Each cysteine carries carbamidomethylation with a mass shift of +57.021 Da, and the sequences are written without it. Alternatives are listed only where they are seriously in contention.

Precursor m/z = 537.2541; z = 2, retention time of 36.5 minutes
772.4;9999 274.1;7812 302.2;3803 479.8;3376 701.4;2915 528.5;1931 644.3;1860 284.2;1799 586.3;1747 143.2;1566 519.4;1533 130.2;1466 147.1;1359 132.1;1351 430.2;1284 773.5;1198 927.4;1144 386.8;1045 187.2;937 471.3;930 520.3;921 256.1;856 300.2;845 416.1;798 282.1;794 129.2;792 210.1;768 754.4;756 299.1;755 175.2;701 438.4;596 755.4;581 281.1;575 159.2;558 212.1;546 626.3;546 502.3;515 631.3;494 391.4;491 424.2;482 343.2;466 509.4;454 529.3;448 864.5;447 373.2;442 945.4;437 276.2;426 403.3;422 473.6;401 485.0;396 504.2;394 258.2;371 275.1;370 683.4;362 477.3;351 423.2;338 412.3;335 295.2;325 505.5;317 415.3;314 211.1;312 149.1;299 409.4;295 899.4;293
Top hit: DWADRPGEK, 99%
Theoretical neutral mass: 1072.4938 Da; Precursor mass error: -0.1 ppm; Matched intensity: 67%; Bonds covered: 7 of 8; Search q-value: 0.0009; Precursor neutral mass: 1072.494 Da
What each peak is:
772.4;9999(y7) 274.1;7812(a2) 302.2;3803(b2) 479.8;3376(y8^2+) 701.4;2915(y6) 528.5;1931(p-H2O^2+) 644.3;1860(b5) 284.2;1799(b2-H2O) 586.3;1747(y5) 143.2;1566(unknown) 519.4;1533(unknown) 130.2;1466(y1-NH3) 147.1;1359(y1) 132.1;1351(unknown) 430.2;1284(y4) 773.5;1198(y7 isotope) 927.4;1144(b8) 386.8;1045(y7^2+) 187.2;937(unknown) 471.3;930(unknown) 520.3;921(unknown) 256.1;856(unknown) 300.2;845(unknown) 416.1;798(unknown) 282.1;794(unknown) 129.2;792(y1-H2O) 210.1;768(unknown) 754.4;756(y7-H2O) 299.1;755(unknown) 175.2;701(unknown) 438.4;596(unknown) 755.4;581(unknown) 281.1;575(unknown) 159.2;558(imm. W) 212.1;546(unknown) 626.3;546(b5-H2O) 502.3;515(unknown) 631.3;494(unknown) 391.4;491(unknown) 424.2;482(unknown) 343.2;466(unknown) 509.4;454(unknown) 529.3;448(unknown) 864.5;447(unknown) 373.2;442(b3) 945.4;437(unknown) 276.2;426(y2) 403.3;422(unknown) 473.6;401(unknown) 485.0;396(unknown) 504.2;394(unknown) 258.2;371(y2-H2O) 275.1;370(unknown) 683.4;362(y6-H2O) 477.3;351(unknown) 423.2;338(unknown) 412.3;335(y4-H2O) 295.2;325(unknown) 505.5;317(unknown) 415.3;314(unknown) 211.1;312(unknown) 149.1;299(unknown) 409.4;295(unknown) 899.4;293(a8)

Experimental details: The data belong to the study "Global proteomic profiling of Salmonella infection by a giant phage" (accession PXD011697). enzyme=trypsin. Acquired on Orbitrap Fusion Lumos. Fragment m/z values are accurate only to about 0.5.